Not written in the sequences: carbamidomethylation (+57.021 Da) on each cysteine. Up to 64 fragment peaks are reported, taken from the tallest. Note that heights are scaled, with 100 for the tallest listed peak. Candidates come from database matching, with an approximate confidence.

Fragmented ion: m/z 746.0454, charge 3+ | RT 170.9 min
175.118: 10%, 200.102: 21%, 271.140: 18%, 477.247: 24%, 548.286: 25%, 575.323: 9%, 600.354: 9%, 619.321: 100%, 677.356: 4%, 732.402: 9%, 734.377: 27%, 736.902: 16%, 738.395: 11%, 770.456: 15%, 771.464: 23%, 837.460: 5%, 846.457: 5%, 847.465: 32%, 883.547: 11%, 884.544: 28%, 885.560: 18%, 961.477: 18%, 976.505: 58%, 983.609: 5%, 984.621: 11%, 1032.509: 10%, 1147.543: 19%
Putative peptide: KQVTGYGLEIDADNIAACVAK
Confidence: 0.99
Formula: C96H158N26O33S | Mass error: -2.8 ppm | Organism: Pseudomonas putida | Neutral mass: 2235.114 Da | Order taken from the database: K1-Y6, C18-K21
Fragment matches: 477.25 = y4 | 548.29 = y5 | 619.32 = y6 | 732.40 = y7 | 846.46 = y8 | 961.48 = y9 | 1032.51 = y10 | 1147.54 = y11 | 677.36 = b6 | 734.38 = b7 | 847.47 = b8 | 976.51 = b9

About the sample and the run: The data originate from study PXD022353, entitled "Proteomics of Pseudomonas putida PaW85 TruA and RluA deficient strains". Source organism: Pseudomonas putida KT2440. Sample conditions: strain: PaW85 (KT2440 isogenic); material: whole cells; genotype: rluA deletion; medium: M9 glucose + casamino acids; time: mid-log phase. The peptides result from digestion with trypsin. Acquisition was done on LTQ Orbitrap XL.